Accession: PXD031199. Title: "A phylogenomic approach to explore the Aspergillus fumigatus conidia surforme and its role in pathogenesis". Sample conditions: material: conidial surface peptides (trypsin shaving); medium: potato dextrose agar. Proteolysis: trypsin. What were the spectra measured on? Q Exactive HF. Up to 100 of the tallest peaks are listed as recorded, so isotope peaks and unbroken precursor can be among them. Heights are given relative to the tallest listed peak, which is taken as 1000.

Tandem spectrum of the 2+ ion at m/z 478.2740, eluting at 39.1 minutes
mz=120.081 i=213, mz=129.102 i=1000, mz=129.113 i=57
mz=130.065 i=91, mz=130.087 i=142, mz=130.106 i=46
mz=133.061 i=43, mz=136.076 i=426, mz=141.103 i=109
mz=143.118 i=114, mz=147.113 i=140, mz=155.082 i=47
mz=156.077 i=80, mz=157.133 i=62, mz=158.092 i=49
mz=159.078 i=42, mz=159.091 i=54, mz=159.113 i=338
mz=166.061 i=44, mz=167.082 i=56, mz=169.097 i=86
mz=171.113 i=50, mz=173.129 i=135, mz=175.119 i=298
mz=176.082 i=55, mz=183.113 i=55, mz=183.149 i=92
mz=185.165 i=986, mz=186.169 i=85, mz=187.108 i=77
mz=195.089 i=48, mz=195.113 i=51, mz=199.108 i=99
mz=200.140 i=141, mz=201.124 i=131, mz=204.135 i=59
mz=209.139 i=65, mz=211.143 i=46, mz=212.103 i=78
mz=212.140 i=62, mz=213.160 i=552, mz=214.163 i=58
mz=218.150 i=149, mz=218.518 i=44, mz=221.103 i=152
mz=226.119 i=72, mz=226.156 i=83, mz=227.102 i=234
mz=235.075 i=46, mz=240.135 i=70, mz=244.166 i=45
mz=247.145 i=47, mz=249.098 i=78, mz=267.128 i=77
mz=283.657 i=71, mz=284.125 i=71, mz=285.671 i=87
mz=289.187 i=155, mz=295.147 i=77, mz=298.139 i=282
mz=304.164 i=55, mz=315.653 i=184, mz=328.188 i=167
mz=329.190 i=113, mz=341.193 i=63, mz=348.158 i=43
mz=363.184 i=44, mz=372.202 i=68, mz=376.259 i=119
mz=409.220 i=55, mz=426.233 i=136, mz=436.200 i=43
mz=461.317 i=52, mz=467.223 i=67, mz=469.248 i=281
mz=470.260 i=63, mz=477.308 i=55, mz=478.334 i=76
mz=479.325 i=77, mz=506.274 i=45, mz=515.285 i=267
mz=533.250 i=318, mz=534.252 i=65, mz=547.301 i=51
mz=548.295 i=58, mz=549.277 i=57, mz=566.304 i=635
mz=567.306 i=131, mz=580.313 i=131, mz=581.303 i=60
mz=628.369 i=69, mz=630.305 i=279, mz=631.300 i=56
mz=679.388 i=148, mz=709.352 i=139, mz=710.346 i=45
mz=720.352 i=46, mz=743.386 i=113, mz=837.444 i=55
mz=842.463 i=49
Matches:
  IVDIPEAKA (90%)
Modified residues: none
Molecular formula: C43H74N10O14
Calculated mass: 954.5386 Da
Matched intensity: 26%
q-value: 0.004
Observed mass: 954.533 Da
Fragment assignments: y2 (218.150), y3 (289.187), y5 (515.285), y6 (628.369), y7 (743.386), y7 2+ (372.202), y8 (842.463), b2 (213.160), b3 (328.188), y2-H2O (200.140), y2-NH3 (201.124), a2 (185.165), internal-PEA (298.139), internal-PEAK (426.233), a2 iso1 (186.169), b2 iso1 (214.163)